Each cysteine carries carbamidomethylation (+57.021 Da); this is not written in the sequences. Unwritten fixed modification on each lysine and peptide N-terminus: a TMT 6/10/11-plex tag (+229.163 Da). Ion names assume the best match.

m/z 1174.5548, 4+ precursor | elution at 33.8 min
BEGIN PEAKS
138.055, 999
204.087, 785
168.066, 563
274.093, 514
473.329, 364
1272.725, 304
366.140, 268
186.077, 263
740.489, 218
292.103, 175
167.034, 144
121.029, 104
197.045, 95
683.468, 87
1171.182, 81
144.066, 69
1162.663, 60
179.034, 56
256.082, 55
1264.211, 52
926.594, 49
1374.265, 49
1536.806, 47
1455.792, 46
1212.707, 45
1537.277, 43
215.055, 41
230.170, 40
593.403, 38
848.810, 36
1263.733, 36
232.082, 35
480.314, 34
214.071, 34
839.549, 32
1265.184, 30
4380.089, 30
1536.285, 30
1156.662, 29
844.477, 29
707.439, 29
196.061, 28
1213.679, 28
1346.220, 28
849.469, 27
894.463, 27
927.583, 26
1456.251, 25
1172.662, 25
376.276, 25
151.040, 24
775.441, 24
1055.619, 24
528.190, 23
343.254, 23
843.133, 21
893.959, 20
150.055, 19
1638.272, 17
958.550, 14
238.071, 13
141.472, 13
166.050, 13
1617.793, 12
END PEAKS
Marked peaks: 376.276 (y1 +K) | 473.329 (y2 +P) | 683.468 (y4 +PL) | 740.489 (y5 +G) | 839.549 (y6 +V) | 926.594 (y7 +S) | 1055.619 (y8 +E) | 1156.662 (y9 +T) | 343.254 (b1 +L) | 480.314 (b2 +H) | 593.403 (b3 +I) | 707.439 (b4 +N) | 958.550 (b6 +HN) | 138.055 (HexNAc fragment oxonium) | 144.066 (HexNAc fragment oxonium) | 168.066 (HexNAc-2H2O oxonium) | 186.077 (HexNAc-H2O oxonium) | 204.087 (HexNAc oxonium) | 366.140 (HexHexNAc oxonium) | 528.190 (Hex2HexNAc oxonium) | 848.810 (Y1³⁺) | 1171.182 (Y0²⁺) | 1272.725 (Y1²⁺) | 1374.265 (Y2²⁺) | 1536.285 (Y4²⁺) | 230.170 (cleaved tag)
Likeliest peptide: LHINHNNLTESVGPLPK, glycosylated (about 2353 Da of glycan, composition uncertain), taking the precursor as the M+1 isotope peak
Match confidence: 0.90
Neutral mass: 4694.190 Da

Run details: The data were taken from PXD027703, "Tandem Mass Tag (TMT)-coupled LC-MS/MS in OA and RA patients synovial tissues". Material from Homo sapiens was analysed. The sample: run type: fraction series; material: synovial tissue; mixed groups: rheumatoid arthritis pools and osteoarthritis pools; extract: high pH reversed-phase peptide fraction. Protease used: trypsin. Peptides were fragmented with HCD and the spectra were recorded on Q Exactive.